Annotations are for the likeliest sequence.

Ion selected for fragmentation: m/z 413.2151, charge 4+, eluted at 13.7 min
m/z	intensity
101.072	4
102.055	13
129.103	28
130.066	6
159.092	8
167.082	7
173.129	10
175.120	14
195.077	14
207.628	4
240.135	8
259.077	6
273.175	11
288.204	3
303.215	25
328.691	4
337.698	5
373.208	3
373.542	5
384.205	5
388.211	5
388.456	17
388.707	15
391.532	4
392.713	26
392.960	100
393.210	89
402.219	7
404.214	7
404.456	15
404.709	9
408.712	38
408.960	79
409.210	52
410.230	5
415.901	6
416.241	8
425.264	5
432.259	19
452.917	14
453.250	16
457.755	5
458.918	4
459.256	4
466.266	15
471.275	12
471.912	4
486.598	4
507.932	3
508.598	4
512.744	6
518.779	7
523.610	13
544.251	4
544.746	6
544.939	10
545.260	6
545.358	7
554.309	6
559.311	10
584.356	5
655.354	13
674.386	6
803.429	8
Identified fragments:
- a1, 101.072
- Imm-E, 102.055
- Imm-W, 159.092
- y1, 175.120
- y3-H2O^2+, 207.628
- b2-NH3, 259.077
- y4^2+, 273.175
- y2, 303.215
- y5-H2O^2+, 328.691
- y5^2+, 337.698
- y8^3+, 373.208
- y6-H2O^2+, 393.210
- y6^2+, 402.219
- p-H2O^4+, 408.712
- p-NH3^4+, 408.960
- p-NH3^4+ isotope, 409.210
- y9^3+, 415.901
- y3, 432.259
- y7-NH3^2+, 457.755
- y10^3+, 458.918
- y10^3+ isotope, 459.256
- y7^2+, 466.266
- y11^3+, 507.932
- b8-H2O^2+, 544.251
- b8-NH3^2+, 544.746
- y8^2+, 559.311
- y5, 674.386
- y6, 803.429
Best candidate: QM[Oxidation]EKWKEELEKR
Posterior probability: 0.99
Modifications: oxidation on M2; Molecular formula: C71H116N20O23S; Explained intensity: 52%; Bonds covered: 11 of 11; Measured neutral mass: 1648.831 Da; Order not fixed by the main ion series: none

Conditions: Organism(s): Desulfofundulus sp. TPOSR. Sample details: strain: TPOSR (DSM 110707); genome: GCF_011393055.1; material: cells; treatment: lactate (20 mM) as electron donor; time: mid-exponential phase. Cleavage enzyme: trypsin. Instrument = Orbitrap Exploris 480; fragmentation = HCD.